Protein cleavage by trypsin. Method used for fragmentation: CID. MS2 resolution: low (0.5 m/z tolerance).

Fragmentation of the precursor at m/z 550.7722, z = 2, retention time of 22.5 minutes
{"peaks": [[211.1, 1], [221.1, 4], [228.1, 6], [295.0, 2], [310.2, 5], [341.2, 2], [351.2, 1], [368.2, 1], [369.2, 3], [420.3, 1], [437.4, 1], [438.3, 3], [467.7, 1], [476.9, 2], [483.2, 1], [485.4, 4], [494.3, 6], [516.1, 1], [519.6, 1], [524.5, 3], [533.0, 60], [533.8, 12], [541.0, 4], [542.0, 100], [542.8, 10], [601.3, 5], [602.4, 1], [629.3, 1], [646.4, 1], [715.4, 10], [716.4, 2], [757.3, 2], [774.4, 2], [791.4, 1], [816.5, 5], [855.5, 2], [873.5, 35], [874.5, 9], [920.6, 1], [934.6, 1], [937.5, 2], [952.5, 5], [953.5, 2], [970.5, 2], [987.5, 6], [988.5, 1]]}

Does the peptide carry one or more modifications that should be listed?
No, there is none to report.

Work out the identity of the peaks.
310.2 -> y2 +YK; 438.3 -> y3 +Q; 601.3 -> y4 +Y; 715.4 -> y5 +N; 816.5 -> y6 +T; 873.5 -> y7 +G; 987.5 -> y8 +N; 494.3 -> y8(2+); 228.1 -> b2 +IN; 791.4 -> b7; 855.5 -> y7-18; 970.5 -> y8-17; 485.4 -> y8-18(2+); 369.2 -> b4-17; 774.4 -> b7-17; 937.5 -> b8-17; 542.0 -> p-18(2+); 602.4 -> y4 iso1; 716.4 -> y5 iso1; 874.5 -> y7 iso1; 988.5 -> y8 iso1

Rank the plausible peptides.
INGTNYQYK (0.99)

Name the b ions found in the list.
b2 and b7.